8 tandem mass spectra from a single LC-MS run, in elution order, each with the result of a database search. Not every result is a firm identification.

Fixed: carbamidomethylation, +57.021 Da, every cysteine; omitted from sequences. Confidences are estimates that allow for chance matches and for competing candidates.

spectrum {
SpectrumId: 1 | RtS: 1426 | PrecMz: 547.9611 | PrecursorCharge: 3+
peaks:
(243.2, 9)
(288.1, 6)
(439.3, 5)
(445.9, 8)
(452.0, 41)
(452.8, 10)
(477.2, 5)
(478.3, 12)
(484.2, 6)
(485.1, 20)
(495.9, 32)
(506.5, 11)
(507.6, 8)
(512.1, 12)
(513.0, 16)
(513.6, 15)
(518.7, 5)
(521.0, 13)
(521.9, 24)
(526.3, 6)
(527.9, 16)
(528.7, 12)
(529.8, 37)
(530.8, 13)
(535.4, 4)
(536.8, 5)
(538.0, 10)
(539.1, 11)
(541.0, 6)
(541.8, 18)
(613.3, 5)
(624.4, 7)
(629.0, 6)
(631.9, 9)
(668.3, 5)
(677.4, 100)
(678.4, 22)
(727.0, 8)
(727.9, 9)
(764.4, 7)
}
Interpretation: GMVPHNKLGSQIMTK as its M+1 isotope 99%
What each peak is: 288.1 = b3+, 452.0 = y12+++, 485.1 = y13+++, 541.8 = precursor-H2O+++, 629.0 = y11++, 631.9 = b12++, 677.4 = y12++, 727.0 = y13++

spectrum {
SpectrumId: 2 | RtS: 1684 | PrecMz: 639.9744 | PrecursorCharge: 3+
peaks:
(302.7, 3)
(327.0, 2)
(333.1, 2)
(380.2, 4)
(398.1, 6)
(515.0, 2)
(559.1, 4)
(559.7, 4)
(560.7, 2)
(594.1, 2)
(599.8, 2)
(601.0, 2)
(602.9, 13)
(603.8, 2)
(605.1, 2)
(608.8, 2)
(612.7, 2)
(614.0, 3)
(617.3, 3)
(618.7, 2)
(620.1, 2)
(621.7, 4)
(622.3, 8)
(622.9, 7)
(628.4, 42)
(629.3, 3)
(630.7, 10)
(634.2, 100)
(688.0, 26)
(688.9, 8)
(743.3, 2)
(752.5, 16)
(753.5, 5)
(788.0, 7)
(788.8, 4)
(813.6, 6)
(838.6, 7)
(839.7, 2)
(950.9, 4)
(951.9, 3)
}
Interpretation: QNTAEGIENEIN[Deamidated]KAEEK 45%; or QNTAEGIEN[Deamidated]EINKAEEK 40%; or other 15%
The doubt is over which residue is modified.
What each peak is (best match): 302.7 = y5++, 398.1 = b4-NH3+, 602.9 = y10++, 634.2 = precursor-H2O+++, 688.0 = y12++, 752.5 = y13++, 788.0 = y14++, 838.6 = y15++

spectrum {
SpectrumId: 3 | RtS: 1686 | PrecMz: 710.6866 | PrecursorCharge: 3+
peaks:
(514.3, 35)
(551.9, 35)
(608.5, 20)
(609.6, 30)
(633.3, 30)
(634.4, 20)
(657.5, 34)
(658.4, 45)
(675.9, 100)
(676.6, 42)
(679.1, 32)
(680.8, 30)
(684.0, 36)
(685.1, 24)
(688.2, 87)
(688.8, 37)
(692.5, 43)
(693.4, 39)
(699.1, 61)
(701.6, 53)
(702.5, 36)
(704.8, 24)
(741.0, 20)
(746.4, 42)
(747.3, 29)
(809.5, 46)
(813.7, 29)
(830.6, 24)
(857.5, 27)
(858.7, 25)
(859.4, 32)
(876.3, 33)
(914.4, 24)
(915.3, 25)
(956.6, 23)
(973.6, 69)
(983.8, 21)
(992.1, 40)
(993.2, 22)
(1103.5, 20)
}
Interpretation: ALENKNDELNNQLEDLEK as its M+1 isotope 80%; or other 20%
What each peak is: 514.3 = b9++, 551.9 = y9++, 608.5 = y10++, 633.3 = y5+, 692.5 = b12++, 746.4 = y6+, 813.7 = b14++, 857.5 = y7-NH3+, 914.4 = b8+, 992.1 = b17++

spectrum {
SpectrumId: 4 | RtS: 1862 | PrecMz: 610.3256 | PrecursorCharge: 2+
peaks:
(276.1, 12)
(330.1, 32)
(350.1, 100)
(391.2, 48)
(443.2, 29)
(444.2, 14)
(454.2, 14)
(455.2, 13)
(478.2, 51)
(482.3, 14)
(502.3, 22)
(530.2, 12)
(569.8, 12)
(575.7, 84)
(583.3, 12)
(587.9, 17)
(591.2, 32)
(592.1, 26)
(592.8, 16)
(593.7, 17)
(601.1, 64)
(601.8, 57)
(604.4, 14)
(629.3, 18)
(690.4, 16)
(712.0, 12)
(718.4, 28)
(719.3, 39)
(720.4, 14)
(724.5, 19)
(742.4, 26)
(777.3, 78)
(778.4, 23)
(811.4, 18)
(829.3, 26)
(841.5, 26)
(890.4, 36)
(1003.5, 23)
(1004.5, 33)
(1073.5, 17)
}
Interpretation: TDIISVLSN[Deamidated]EK 98%
What each peak is: 276.1 = y2+, 330.1 = b3+, 391.2 = y3+, 443.2 = b4+, 478.2 = y4+, 502.3 = y9++ or a5+, 530.2 = b5+, 591.2 = y5+, 601.1 = precursor-H2O++, 629.3 = b6+, 690.4 = y6+, 724.5 = b7-H2O+, 742.4 = b7+, 777.3 = y7+, 778.4 = y7+ isotope, 811.4 = b8-H2O+, 829.3 = b8+, 890.4 = y8+, 1003.5 = y9+, 1073.5 = b10+

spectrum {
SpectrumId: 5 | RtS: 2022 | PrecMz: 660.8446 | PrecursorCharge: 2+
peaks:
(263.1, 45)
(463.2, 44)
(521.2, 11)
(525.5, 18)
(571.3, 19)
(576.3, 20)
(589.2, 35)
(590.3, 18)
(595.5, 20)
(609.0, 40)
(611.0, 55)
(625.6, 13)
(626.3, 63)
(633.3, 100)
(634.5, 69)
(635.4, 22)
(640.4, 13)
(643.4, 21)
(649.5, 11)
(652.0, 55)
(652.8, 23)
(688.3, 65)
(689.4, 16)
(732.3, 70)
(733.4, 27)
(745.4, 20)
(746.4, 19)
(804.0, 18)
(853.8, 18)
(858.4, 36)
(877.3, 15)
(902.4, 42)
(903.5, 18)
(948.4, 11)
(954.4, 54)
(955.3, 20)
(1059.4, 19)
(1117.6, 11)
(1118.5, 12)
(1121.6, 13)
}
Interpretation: GDVFGIVGLN[Deamidated]GSGK 90%
What each peak is: 463.2 = y5+, 525.5 = y11++, 571.3 = b6-H2O+, 576.3 = y6+, 589.2 = b6+, 633.3 = y7+, 652.0 = precursor-H2O++, 688.3 = b7+, 689.4 = b7+ isotope, 732.3 = y8+, 733.4 = y8+ isotope, 745.4 = b8+, 858.4 = b9+, 902.4 = y10+, 903.5 = y10+ isotope, 1117.6 = b12+

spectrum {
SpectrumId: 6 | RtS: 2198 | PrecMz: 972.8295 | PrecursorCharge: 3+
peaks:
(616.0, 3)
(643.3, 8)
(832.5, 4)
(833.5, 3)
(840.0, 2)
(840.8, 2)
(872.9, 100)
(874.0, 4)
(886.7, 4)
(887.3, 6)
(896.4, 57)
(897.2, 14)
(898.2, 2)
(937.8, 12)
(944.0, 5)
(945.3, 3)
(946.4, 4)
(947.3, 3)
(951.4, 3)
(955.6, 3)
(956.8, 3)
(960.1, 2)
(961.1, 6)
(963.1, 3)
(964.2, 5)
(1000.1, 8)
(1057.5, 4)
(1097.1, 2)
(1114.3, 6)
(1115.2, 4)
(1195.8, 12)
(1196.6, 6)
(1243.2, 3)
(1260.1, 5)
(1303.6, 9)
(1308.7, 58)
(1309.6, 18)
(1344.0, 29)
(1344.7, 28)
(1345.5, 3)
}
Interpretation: VEAPQYDIILNANENPWDFPEALKK as its M+2 isotope 30%; or VEAPQYDIILN[Deamidated]ANENPWDFPEALKK as its M+1 isotope 25%; or VEAPQYDIILNAN[Deamidated]ENPWDFPEALKK as its M+1 isotope 20%; or VEAPQYDIILNANEN[Deamidated]PWDFPEALKK as its M+1 isotope 10%
The extra dalton could be deamidation or an isotope peak.
What each peak is (best match): 616.0 = y10++, 832.5 = y7+, 872.9 = y22+++, 896.4 = y23+++, 1000.1 = y17++, 1114.3 = y19++, 1195.8 = y20++, 1344.0 = y23++, 1344.7 = y11+, 1345.5 = y11+ isotope

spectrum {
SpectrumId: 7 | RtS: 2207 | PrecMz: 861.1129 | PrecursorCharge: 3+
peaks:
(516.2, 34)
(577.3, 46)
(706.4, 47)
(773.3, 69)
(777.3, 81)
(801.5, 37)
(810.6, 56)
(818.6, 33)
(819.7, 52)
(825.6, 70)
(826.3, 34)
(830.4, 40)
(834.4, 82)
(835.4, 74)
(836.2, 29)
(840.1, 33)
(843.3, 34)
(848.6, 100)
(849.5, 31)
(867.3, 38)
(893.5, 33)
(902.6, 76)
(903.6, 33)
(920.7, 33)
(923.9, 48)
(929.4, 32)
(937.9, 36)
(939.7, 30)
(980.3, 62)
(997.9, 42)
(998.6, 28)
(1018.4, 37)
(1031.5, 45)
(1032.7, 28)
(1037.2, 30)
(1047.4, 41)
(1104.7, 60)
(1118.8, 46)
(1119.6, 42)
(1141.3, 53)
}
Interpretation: no confident match

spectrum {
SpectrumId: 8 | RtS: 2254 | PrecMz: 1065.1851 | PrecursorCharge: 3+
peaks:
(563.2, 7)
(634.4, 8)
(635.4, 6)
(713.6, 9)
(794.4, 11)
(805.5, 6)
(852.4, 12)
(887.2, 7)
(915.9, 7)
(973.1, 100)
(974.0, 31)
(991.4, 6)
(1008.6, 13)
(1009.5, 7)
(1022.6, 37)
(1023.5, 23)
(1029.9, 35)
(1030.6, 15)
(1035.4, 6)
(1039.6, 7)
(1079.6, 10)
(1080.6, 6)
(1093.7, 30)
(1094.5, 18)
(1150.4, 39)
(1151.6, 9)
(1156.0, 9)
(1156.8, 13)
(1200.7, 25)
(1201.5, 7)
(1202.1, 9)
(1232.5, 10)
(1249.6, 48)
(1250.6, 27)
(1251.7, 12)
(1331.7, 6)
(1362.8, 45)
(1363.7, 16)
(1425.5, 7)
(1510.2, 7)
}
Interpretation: LENIPQVTIAAVN[Deamidated]GYALGGGCELSMACDIR 35%; or other 65%
What each peak is: 563.2 = y4+, 634.4 = y5+, 713.6 = y13++, 794.4 = b7+, 805.5 = y15++, 852.4 = y7+, 887.2 = y16++, 915.9 = y17++, 973.1 = y18++, 991.4 = b9-NH3+, 1008.6 = b9+, 1009.5 = b9+ isotope, 1022.6 = y19++, 1079.6 = b10+, 1080.6 = b10+ isotope, 1093.7 = y21++, 1150.4 = y22++, 1200.7 = y23++, 1232.5 = b12-NH3+, 1249.6 = b12+, 1250.6 = b12+ isotope, 1362.8 = y26++, 1425.5 = y13+, 1510.2 = b29++

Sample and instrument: This one is from Eubacterium limosum. Conditions of this sample: strain: ATCC 8486; genome: CP019962.1; material: cells; treatment: gamma-butyrobetaine as growth substrate; dose: 50 mM; medium: defined anaerobic low salt medium. The protein sample was treated with trypsin for digestion. Data acquired on Orbitrap Fusion. MS2 resolution: low (0.5 m/z tolerance).